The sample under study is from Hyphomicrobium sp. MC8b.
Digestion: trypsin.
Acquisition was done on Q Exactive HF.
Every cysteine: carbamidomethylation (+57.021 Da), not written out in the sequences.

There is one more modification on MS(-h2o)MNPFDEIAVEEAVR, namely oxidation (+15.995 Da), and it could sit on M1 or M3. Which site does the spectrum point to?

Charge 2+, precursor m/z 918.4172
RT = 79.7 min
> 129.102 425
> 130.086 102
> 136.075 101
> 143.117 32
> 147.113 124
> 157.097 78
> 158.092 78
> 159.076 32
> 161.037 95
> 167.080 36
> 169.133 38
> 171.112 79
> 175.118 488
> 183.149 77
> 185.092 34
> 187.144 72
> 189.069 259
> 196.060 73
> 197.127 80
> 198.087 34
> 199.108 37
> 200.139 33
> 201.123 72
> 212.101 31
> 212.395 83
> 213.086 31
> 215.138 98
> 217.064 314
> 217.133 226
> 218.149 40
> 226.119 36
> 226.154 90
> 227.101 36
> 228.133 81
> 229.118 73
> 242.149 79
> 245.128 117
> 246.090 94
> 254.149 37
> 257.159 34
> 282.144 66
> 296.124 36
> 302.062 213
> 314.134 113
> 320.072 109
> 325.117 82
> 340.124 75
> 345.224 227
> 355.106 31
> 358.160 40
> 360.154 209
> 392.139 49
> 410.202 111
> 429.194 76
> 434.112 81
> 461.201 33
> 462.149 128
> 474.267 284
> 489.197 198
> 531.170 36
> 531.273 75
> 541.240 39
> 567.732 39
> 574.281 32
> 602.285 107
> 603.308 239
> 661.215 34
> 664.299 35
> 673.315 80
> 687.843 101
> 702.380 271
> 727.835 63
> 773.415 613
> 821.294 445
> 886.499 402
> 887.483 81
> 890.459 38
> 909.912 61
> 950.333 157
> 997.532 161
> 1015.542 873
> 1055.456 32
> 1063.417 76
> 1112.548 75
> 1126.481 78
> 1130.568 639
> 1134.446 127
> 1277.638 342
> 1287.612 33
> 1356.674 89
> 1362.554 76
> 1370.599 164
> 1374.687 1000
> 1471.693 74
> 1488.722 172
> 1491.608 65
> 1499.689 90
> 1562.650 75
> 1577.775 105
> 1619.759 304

Take b2 at 217.064 and y14 at 1619.759: this evidence fits M1 and not M3. The modified residue is M1: M(ox)S(-h2o)MNPFDEIAVEEAVR.

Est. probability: 90%
Identified fragments: 1374.69 y12; 1015.54 y9; 1130.57 y10; 773.42 y7; 175.12 y1; 821.29 b7; 886.50 y8; 1277.64 y11; 217.06 b2; 1619.76 y14; 474.27 y4; 702.38 y6; 189.07 a2; 603.31 y5; 345.22 y3; 217.13 PF-28 internal; 360.15 PFD internal; 489.20 PFDE internal; 1488.72 y13; 997.53 y9-18; 950.33 b8; 462.15 b4; 1134.45 b10; 245.13 PF internal; 602.29 PFDEI internal; 687.84 y12(2+); 246.09 MN internal; 1356.67 y12-18; 673.32 PFDEIA internal; 171.11 AV internal; 158.09 y1-17; 1362.55 b12; 1063.42 b9; 429.19 DEIA internal; 1562.65 b14; 1112.55 y10-18; 1471.69 y13-17; 229.12 VE internal; 201.12 VE-28 internal; 1491.61 b13; 909.91 precursor-17(2+); 358.16 DEI internal; 257.16 y2-17; 143.12 AV-28 internal; 212.10 NP internal